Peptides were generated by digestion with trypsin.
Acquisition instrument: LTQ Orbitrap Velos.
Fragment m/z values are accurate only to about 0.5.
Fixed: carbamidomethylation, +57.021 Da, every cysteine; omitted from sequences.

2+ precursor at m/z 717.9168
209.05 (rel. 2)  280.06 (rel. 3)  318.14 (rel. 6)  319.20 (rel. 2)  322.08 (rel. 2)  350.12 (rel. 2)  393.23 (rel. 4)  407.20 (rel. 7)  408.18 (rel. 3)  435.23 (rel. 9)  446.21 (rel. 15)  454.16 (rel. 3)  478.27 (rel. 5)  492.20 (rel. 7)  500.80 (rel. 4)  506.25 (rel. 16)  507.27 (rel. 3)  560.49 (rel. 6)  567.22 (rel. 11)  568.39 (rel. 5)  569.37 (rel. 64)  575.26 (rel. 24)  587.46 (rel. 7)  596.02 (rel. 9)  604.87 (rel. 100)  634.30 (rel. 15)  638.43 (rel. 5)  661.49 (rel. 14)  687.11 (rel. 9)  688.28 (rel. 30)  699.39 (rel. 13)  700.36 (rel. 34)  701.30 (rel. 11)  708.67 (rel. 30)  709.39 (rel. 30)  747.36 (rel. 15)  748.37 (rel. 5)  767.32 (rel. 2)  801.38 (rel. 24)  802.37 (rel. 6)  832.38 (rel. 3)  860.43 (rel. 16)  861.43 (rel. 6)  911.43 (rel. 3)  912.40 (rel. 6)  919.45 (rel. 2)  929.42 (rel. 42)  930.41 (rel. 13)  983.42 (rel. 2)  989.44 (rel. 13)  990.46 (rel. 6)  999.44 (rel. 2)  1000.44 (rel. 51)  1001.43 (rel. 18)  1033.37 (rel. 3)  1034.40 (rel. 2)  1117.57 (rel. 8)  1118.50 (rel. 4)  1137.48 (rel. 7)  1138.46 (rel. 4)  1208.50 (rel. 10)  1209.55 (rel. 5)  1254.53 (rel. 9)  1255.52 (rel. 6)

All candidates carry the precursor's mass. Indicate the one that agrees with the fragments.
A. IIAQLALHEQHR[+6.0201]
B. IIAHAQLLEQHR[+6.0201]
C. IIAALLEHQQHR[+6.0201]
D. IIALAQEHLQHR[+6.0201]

IIAHAQLLEQHR[+6.0201], choice B. Matched b and y ion counts: 12 for A, 21 for B, 11 for C and 10 for D.

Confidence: 0.99
Fragment assignments: 604.87 is y10++ | 569.37 is y9++ | 1000.44 is y8 | 929.42 is y7 | 708.67 is p-H2O++ | 688.28 is y5 | 575.26 is y4 | 801.38 is y6 | 1001.43 is y8 isotope | 506.25 is b5 | 860.43 is b8 | 446.21 is y3 | 747.36 is b7 | 634.30 is b6 | 661.49 is y11++ | 989.44 is b9 | 930.41 is y7 isotope | 1208.50 is y10 | 435.23 is b4 | 1254.53 is b11 | 1117.57 is b10 | 1137.48 is y9 | 407.20 is a4 | 802.37 is y6 isotope | 912.40 is y7-NH3 | 1255.52 is b11 isotope | 861.43 is b8 isotope | 990.46 is b9 isotope | 318.14 is y2 | 748.37 is b7 isotope | 1209.55 is y10 isotope | 478.27 is a5 | 500.80 is y8++ | 1118.50 is b10 isotope | 1138.46 is y9 isotope | 507.27 is b5 isotope | 911.43 is y7-H2O | 280.06 is b3-H2O | 983.42 is y8-NH3 | 209.05 is b2-H2O